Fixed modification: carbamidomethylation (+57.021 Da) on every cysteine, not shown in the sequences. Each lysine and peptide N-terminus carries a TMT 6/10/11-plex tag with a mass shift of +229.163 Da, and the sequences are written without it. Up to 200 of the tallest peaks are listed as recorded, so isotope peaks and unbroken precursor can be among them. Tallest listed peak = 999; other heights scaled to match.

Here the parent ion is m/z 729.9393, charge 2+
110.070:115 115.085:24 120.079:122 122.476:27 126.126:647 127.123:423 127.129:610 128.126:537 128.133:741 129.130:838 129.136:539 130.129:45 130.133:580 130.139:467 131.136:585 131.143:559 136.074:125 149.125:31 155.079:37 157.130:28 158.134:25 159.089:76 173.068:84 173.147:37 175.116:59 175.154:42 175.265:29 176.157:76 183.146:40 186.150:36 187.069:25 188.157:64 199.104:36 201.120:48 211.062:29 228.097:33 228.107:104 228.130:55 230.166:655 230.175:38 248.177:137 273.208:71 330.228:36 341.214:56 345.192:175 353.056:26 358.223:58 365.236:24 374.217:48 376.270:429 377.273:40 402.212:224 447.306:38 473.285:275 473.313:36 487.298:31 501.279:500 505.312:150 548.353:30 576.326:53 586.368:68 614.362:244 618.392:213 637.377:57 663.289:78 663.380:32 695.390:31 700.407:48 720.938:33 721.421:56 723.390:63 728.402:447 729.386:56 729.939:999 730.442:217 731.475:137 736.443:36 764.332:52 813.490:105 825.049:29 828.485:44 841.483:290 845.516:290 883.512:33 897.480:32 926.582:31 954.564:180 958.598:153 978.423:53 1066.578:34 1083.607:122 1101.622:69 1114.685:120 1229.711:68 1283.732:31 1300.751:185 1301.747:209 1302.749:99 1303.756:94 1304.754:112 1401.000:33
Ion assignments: 376.270 -> y1 +K, 505.312 -> y2 +E, 618.392 -> y3 +L, 845.516 -> y5 +NL, 958.598 -> y6 +I, 1114.685 -> y8 +GV, 345.192 -> b1 +D, 402.212 -> b2 +G, 501.279 -> b3 +V, 614.362 -> b4 +I, 841.483 -> b6 +NL, 954.564 -> b7 +L, 1083.607 -> b8 +E, 487.298 -> y2-18, 828.485 -> y5-17, 1066.578 -> b8-17, 374.217 -> a2, 473.285 -> a3, 586.368 -> a4, 813.490 -> a6, 720.938 -> precursor-18^2, 721.421 -> precursor-17^2, 729.939 -> precursor^2, 228.130 -> int(IN), 341.214 -> int(INL), 230.166 -> tag ion, 126.126 -> reporter, 127.123 -> reporter, 127.129 -> reporter, 128.126 -> reporter, 128.133 -> reporter, 129.130 -> reporter, 129.136 -> reporter, 130.129 -> reporter, 130.133 -> reporter, 130.139 -> reporter, 131.136 -> reporter, 131.143 -> reporter, 377.273 -> y1 M+1, 730.442 -> precursor^2 M+1
Assignment: DGVINLLEK
Conf.: 99%
Modifications: only the fixed ones
Calculated mass: 1457.8859 Da
Share of listed intensity explained: 76%
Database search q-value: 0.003
Protein: Clathrin coat assembly protein AP180 (Snap91, Q61548)
Protein positions: 213-221
Taxon: Mus musculus
Termini: one end was not made by the enzyme

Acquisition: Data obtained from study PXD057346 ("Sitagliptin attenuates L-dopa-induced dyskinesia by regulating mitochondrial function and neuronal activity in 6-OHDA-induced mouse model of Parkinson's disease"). The sample is from Mus musculus. The study tests whether sitagliptin, an antidiabetic drug, reduces L-dopa-induced dyskinesia in a mouse model of Parkinson's disease made by unilateral 6-OHDA lesion. Lesioned mice received L-dopa with vehicle or with sitagliptin for 11 days, and striatal proteomes were compared by TMT 11-plex labelling with high-pH fractionation. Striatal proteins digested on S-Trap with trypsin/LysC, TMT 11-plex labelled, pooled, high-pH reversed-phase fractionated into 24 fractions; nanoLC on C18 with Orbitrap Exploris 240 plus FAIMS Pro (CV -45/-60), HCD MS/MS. Experimental condition: run type: fraction series; material: striatum; mixed conditions: vehicle + L-dopa and sitagliptin + L-dopa; fraction: fraction 05. enzyme=trypsin. Note that the data were acquired on Orbitrap Exploris 240 with HCD fragmentation.